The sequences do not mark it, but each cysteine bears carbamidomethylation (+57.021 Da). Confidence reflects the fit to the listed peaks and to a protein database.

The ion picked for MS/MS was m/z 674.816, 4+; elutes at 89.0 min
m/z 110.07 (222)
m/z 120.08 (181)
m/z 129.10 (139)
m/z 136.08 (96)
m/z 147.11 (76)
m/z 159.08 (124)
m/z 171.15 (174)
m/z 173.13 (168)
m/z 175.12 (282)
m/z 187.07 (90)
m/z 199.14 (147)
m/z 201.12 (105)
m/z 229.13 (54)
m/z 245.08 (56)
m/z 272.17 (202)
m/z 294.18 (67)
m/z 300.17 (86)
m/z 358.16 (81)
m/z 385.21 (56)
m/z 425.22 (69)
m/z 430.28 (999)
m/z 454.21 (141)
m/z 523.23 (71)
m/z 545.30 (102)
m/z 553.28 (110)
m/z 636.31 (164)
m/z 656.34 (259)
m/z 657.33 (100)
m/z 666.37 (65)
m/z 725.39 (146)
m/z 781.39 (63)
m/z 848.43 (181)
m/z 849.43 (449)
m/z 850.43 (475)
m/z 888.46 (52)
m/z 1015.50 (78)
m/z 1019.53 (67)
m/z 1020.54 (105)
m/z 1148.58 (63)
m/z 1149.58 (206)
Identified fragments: 147.11 = y1 +K | 294.18 = y2 +F | 454.21 = y3 +C | 553.28 = y4 +V | 781.39 = y6 +DL | 636.31 = b6 | 129.10 = y1-H2O | 110.07 = imm. H | 120.08 = imm. F
Putative peptide: IAAHQDPGTELLHCENEDLVCFK
Probability correct: 90%
Calculated mass: 2695.2370 Da
Matched intensity: 18%
From protein: Adenosine 5'-monophosphoramidase HINT3 (HINT3, Q2YDJ4)
Residues: 53-75
Protein's organism: Bos taurus
Observed mass: 2695.235 Da

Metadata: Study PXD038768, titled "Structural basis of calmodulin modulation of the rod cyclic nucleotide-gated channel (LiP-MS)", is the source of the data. Sample origin: Bos taurus. Sample conditions: material: rod outer segment membranes. Protease used: trypsin. Data were collected with HCD fragmentation on Orbitrap Exploris 480.